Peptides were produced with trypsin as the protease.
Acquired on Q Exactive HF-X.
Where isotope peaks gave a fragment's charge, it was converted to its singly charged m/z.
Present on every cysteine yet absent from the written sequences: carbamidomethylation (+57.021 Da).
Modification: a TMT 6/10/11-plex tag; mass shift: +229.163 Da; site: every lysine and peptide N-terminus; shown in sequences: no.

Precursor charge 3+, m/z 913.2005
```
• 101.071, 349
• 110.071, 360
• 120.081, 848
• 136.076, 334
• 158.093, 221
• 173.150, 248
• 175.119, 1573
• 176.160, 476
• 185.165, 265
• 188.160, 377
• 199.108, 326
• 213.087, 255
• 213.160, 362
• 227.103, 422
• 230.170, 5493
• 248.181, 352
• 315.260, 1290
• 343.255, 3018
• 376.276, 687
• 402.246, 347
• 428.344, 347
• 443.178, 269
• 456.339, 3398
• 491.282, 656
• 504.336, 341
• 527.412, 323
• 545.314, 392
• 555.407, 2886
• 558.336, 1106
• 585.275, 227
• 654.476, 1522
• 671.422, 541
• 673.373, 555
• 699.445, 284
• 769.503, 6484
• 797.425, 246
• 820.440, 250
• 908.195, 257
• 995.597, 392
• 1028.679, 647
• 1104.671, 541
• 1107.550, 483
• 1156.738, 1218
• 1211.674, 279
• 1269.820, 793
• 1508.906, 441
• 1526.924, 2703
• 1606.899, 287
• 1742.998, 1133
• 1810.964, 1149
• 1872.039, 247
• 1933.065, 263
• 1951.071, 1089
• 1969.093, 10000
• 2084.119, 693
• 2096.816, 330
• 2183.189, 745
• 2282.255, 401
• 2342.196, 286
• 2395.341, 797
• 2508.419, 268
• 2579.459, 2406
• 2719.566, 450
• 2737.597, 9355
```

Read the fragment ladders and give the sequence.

The precursor is at m/z 913.2005, its charge is 3+, and its neutral mass is 2736.580 Da.

With water plus a proton (19.018) as the starting point, the y ladder from the C-terminus reads:
y1 175.119: +156.101 = R
y3 402.246: +227.127 = a gap consistent with A + R, or L/I + N, or Q + V
y? 558.336: +156.090 = a gap consistent with R, or G + V
y? 671.422: +113.086 = L/I
y? 1028.679: +357.257 = K(+229.16)
y? 1156.738: +128.059 = Q
y? 1269.820: +113.082 = L/I
y? 1526.924: +257.104 = a gap consistent with A + W, or E + Q
y? 1742.998: +216.074 = a gap consistent with D + T, or E + S
y? 1872.039: +129.041 = E
y? 1969.093: +97.054 = P
y? 2084.119: +115.026 = D
y? 2183.189: +99.070 = V
y? 2282.255: +99.066 = V
y? 2395.341: +113.086 = L/I
The last y ion falls 342.25 short of MH+, which corresponds to L/I with the terminal +229.16

b ladder from the N-terminus, baseline proton = 1.007:
b1 343.255: +342.248 = L/I with the terminal +229.16
b2 456.339: +113.084 = L/I
b3 555.407: +99.068 = V
b4 654.476: +99.069 = V
b5 769.503: +115.027 = D
b7 995.597: +226.094 = a gap consistent with E + P
b9 1211.674: +216.077 = a gap consistent with D + T, or E + S

Combined: LLVVDPE{216.077}{257.104}LQKL{156.090}{227.127}R. These steps give only the mass of each gap. Read L as L or I.

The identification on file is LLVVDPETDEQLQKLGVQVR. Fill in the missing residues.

Gap 216.077 -> TD (216.075)
Gap 257.104 -> EQ (257.101)
Gap 156.090 -> GV (156.090)
Gap 227.127 -> QV (227.127)
Peptide mass: 2736.579 Da (calculated).

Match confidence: near certain
Assigned peaks:
101.071	immonium Q
158.093	y1-17
175.119	y1
185.165	int(LV-28)
199.108	int(PE-28)
213.087	int(DP)
213.160	int(LV)
227.103	int(PE)
230.170	whole tag
315.260	a1
343.255	b1
402.246	y3
428.344	a2
443.178	int(DPET)
456.339	b2
527.412	a3
555.407	b3
558.336	y5
654.476	b4
671.422	y6
699.445	y10(2+)
769.503	b5
995.597	b7
1028.679	y7
1156.738	y8
1211.674	b9
1269.820	y9
1508.906	y11-18
1526.924	y11
1742.998	y13
1872.039	y14
1951.071	y15-18
1969.093	y15
2084.119	y16
2183.189	y17
2282.255	y18
2395.341	y19
2737.597	parent